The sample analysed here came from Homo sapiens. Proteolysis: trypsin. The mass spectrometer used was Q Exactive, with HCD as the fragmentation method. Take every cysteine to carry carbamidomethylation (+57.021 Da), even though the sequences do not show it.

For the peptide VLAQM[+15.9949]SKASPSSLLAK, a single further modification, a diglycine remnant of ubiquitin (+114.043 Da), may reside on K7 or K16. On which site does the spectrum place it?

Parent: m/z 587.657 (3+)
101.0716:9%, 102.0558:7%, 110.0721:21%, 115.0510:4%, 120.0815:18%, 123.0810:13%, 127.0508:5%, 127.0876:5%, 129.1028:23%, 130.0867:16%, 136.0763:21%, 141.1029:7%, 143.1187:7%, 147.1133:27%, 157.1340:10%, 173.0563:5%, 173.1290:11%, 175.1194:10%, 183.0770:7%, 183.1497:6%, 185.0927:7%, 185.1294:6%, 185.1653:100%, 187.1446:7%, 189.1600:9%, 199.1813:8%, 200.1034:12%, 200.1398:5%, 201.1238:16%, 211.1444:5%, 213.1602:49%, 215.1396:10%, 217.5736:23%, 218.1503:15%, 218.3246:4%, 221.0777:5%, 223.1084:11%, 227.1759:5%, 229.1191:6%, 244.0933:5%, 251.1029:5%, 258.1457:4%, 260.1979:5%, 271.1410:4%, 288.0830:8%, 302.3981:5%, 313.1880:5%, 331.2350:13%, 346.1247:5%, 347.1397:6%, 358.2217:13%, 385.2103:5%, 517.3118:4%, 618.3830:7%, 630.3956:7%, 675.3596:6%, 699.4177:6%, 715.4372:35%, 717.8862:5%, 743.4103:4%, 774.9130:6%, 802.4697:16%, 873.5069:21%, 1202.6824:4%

Checked against y1 at 147.1133, y7 at 715.4372 and y9 at 873.5069: K7 fits, no fit for K16. K7 bears the modification, and the peptide is VLAQM[+15.9949]SK[+114.0429]ASPSSLLAK.

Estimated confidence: very strong
Fragment annotation: y1 (147.1133), y2 (218.1503), y3 (331.2350), y6 (618.3830), y7 (715.4372), y7++ (358.2217), y8 (802.4697), y9 (873.5069), y11 (1202.6824), y12++ (675.3596), y14++ (774.9130), b2 (213.1602), y1-H2O (129.1028), y1-NH3 (130.0867), y2-H2O (200.1398), y2-NH3 (201.1238), a2 (185.1653), internal LA-CO (157.1340), internal SP (185.0927), internal LA (185.1294), internal LL-CO (199.1813), internal AQ (200.1034), internal LL (227.1759), internal LAQ (313.1880), internal AQM[+15.9949] (347.1397), internal PSSL (385.2103), imm. Q (101.0716)